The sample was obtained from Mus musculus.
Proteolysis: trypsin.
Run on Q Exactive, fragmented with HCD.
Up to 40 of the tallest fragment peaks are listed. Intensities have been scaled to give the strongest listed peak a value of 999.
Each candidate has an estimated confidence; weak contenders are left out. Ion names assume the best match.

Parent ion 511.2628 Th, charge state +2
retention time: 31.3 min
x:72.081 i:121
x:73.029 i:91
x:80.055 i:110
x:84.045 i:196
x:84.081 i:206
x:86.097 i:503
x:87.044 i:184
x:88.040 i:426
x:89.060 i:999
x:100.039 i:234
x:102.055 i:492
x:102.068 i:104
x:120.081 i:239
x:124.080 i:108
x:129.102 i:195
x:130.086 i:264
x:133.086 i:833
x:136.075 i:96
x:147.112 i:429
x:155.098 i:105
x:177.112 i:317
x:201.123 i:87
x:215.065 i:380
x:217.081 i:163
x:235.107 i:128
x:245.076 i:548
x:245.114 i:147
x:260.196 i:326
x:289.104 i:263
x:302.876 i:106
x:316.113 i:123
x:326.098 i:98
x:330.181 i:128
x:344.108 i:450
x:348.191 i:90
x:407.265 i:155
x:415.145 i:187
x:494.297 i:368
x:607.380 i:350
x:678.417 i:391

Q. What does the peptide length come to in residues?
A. It has 9 residues.

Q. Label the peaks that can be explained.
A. y1 +K = 147.11; y2 +I = 260.20; y4 +YA = 494.30; y5 +L = 607.38; b1 +[Delta:H(2)C(2)]-G = 84.05; b4 +SDE = 415.15; y1-H2O = 129.10; y1-NH3 = 130.09; internal LYA = 348.19; imm K-NH3 = 84.08; imm L/I = 86.10; imm D = 88.04; imm E = 102.06; imm Y = 136.08

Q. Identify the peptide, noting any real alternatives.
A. {"[Delta:H(2)C(2)]-GSDELYAIK": "fairly high"}